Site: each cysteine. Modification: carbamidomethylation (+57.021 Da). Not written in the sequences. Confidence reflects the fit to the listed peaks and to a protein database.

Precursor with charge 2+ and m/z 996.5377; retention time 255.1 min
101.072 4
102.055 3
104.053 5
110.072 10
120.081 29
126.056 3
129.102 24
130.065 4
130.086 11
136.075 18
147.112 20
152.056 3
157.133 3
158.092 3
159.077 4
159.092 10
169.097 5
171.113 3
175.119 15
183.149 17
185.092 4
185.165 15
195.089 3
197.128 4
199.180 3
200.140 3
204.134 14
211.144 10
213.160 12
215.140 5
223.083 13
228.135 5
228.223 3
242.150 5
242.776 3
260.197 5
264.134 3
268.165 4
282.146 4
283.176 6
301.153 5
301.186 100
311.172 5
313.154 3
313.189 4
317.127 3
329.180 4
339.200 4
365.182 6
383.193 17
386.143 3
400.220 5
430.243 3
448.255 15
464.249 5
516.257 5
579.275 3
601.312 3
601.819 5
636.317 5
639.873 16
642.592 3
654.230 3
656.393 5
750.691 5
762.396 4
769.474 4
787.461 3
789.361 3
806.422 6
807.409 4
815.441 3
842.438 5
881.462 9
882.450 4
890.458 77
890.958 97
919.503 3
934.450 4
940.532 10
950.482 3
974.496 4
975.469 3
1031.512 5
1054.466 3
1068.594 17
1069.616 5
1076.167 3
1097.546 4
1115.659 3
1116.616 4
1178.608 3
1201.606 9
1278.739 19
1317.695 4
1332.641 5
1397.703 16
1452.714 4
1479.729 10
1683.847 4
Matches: {"VLPPSTPYFALGLGMFPGK": "confident, 99%"}
PTMs: none
Elemental formula: C97H146N20O23S
Protein match: Deleted in lung and esophageal cancer protein 1 (DLEC1, Q9Y238)
Residues: 408-426
Organism: Homo sapiens
Neutral mass: 1991.061 Da
Stretches of unproven order: V1-L2, P3-A10, G12-L13, G14-M15
Peaks accounted for:
imm M 104.053
imm F 120.081
y(1)-H2O+ 129.102
y(1)-NH3+ 130.086
imm Y 136.075
y(1)+ 147.112
a(2)+ 185.165
y(2)+ 204.134
b(2)+ 213.160
int. GLG 228.135
int. ALG 242.150
int. PPS-H2O 264.134
int. PPS 282.146
y(3)-H2O+ 283.176
y(3)+ 301.186
int. PPST 383.193
y(4)-H2O+ 430.243
y(4)+ 448.255
y(6)+ 636.317
y(8)+ 806.422
y(17)-H2O++ 881.462
y(17)++ 890.458
y(17)++ isotope 890.958
y(9)+ 919.503

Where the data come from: The origin of the sample is Homo sapiens. Experimental condition: material: ejaculated spermatozoa. The proteins were cleaved with trypsin. Tandem mass spectra were obtained by HCD.